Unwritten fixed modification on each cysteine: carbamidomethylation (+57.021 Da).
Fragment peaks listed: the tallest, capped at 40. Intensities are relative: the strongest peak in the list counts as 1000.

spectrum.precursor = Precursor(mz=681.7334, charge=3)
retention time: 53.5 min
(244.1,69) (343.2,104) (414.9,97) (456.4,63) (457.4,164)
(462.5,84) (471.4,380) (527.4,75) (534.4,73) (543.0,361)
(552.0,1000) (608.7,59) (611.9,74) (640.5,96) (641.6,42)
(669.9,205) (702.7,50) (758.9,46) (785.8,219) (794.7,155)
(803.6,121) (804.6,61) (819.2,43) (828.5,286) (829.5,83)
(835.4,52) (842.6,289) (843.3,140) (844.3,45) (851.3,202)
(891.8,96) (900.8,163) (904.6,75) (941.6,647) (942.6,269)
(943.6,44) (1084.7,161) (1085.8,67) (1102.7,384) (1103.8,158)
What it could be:
1. DIGRSVSLLPTTYIAIVPK, 0.99
Precursor error: +0.4 ppm; Explained intensity: 84%; Backbone bonds with an ion: 9 of 18; Taxon: Bacillus subtilis; Order not shown by the fragments: D1-L8, P10-T11, P18-K19
Interpreted peaks:
(244.1,69)(y2) (343.2,104)(y3) (414.9,97)(b8^2) (456.4,63)(y4) (457.4,164)(?)
(462.5,84)(b9-18^2) (471.4,380)(b9^2) (527.4,75)(y5) (534.4,73)(?) (543.0,361)(y10-18^2)
(552.0,1000)(y10^2) (608.7,59)(y11^2) (611.9,74)(b12-18^2) (640.5,96)(y6) (641.6,42)(y6+i)
(669.9,205)(?) (702.7,50)(b13^2) (758.9,46)(b14^2) (785.8,219)(b15-18^2) (794.7,155)(b15^2)
(803.6,121)(y7) (804.6,61)(y7+i) (819.2,43)(?) (828.5,286)(b8) (829.5,83)(b8+i)
(835.4,52)(?) (842.6,289)(?) (843.3,140)(?) (844.3,45)(?) (851.3,202)(b16^2)
(891.8,96)(b17-18^2) (900.8,163)(b17^2) (904.6,75)(y8) (941.6,647)(b9) (942.6,269)(b9+i)
(943.6,44)(?) (1084.7,161)(y10-18) (1085.8,67)(y10-18+i) (1102.7,384)(y10) (1103.8,158)(y10+i)

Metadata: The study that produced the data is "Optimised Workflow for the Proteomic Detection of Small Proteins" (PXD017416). The sample under study is from Bacillus subtilis subsp. subtilis str. 168. The sample was digested using trypsin. Method used for fragmentation: CID. The fragment scans are low resolution (about ±0.5 m/z).